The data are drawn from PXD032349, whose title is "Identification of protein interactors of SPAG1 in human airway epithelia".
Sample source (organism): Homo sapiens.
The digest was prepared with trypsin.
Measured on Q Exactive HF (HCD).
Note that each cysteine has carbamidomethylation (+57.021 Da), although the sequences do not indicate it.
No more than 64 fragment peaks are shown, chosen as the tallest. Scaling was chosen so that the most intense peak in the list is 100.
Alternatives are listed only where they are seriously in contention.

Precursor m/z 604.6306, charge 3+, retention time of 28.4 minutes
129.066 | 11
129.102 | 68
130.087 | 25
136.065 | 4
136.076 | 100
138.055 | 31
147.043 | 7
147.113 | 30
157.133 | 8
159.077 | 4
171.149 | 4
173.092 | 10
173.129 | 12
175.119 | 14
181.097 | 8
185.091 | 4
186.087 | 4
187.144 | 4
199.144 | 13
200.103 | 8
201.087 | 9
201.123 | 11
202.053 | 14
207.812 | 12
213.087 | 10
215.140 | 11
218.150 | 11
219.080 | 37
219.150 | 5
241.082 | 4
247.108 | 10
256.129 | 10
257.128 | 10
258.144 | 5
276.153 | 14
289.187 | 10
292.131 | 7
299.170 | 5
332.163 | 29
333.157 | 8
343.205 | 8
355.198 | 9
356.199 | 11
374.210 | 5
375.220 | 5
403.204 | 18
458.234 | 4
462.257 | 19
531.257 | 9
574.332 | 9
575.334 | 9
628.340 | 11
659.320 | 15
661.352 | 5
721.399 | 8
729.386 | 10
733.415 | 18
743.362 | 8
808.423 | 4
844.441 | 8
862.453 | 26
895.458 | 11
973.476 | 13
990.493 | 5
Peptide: AM(ox)LAQQYQEGTLSVEK, 0.99
Chemical formula: C77H126N20O28S
Calculated mass: 1810.8771 Da
Precursor error: -3.9 ppm
Explained intensity: 60%
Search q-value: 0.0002
From protein: Epiplakin (EPPK1, P58107)
Species: Homo sapiens
Neutral mass: 1810.870 Da
Stretches of unproven order: A1-M2, G10-T11
Annotated peaks:
129.066 | 11 [?]
129.102 | 68 [y1-H2O]
130.087 | 25 [y1-NH3]
136.065 | 4 [?]
136.076 | 100 [immonium Y]
138.055 | 31 [?]
147.043 | 7 [?]
147.113 | 30 [y1]
157.133 | 8 [?]
159.077 | 4 [int GT]
171.149 | 4 [?]
173.092 | 10 [?]
173.129 | 12 [int LS-CO]
175.119 | 14 [?]
181.097 | 8 [?]
185.091 | 4 [?]
186.087 | 4 [?]
187.144 | 4 [int TL-CO]
199.144 | 13 [?]
200.103 | 8 [int AQ]
201.087 | 9 [?]
201.123 | 11 [int LS]
202.053 | 14 [?]
207.812 | 12 [?]
213.087 | 10 [?]
215.140 | 11 [int TL]
218.150 | 11 [?]
219.080 | 37 [b2]
219.150 | 5 [?]
241.082 | 4 [?]
247.108 | 10 [?]
256.129 | 10 [?]
257.128 | 10 [?]
258.144 | 5 [y2-H2O]
276.153 | 14 [y2]
289.187 | 10 [?]
292.131 | 7 [int QY]
299.170 | 5 [?]
332.163 | 29 [b3]
333.157 | 8 [?]
343.205 | 8 [?]
355.198 | 9 [?]
356.199 | 11 [?]
374.210 | 5 [?]
375.220 | 5 [y3]
403.204 | 18 [b4]
458.234 | 4 [?]
462.257 | 19 [y4]
531.257 | 9 [b5]
574.332 | 9 [?]
575.334 | 9 [y5]
628.340 | 11 [?]
659.320 | 15 [b6]
661.352 | 5 [?]
721.399 | 8 [?]
729.386 | 10 [?]
733.415 | 18 [y7]
743.362 | 8 [?]
808.423 | 4 [?]
844.441 | 8 [y8-H2O]
862.453 | 26 [y8]
895.458 | 11 [?]
973.476 | 13 [y9-NH3]
990.493 | 5 [y9]